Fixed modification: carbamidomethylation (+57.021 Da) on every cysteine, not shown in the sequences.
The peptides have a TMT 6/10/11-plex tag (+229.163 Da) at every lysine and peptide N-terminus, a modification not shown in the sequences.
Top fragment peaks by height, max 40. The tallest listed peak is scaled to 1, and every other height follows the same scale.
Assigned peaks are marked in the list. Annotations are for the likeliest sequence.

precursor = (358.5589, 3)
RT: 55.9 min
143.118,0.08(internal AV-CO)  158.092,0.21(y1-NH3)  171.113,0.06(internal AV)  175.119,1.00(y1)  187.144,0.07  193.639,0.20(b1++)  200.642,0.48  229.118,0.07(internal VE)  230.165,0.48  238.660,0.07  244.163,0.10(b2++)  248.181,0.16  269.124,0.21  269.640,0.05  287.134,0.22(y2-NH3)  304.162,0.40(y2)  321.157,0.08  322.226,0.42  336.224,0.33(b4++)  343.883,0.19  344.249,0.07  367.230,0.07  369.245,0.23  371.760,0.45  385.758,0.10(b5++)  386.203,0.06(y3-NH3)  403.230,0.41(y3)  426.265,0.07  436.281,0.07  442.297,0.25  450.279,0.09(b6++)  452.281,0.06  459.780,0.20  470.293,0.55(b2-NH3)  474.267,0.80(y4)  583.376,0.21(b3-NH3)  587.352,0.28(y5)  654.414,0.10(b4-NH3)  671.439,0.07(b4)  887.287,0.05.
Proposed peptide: RTLAVER
Estimated probability: 0.99
Modifications: only the fixed ones
Elemental formula: C43[13C]4H85N14[15N]O13
Monoisotopic mass: 1072.6556 Da
Precursor error: -0.7 ppm
Explained intensity: 59%
Cleavages seen: 6 of 6
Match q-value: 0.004
Measured neutral mass: 1072.655 Da
Peptide ends: one end was not made by the enzyme
Stretches of unproven order: none

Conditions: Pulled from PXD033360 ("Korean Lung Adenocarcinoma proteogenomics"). organism=Homo sapiens. Sample conditions: material: lung tissue; clinical group: never-smoker lung adenocarcinoma without EGFR or ALK alteration; extract: tryptic peptides, high-pH reversed-phase fraction, global proteome; fraction: 12. The sample was digested using trypsin. MS/MS on Q Exactive, fragmentation by HCD.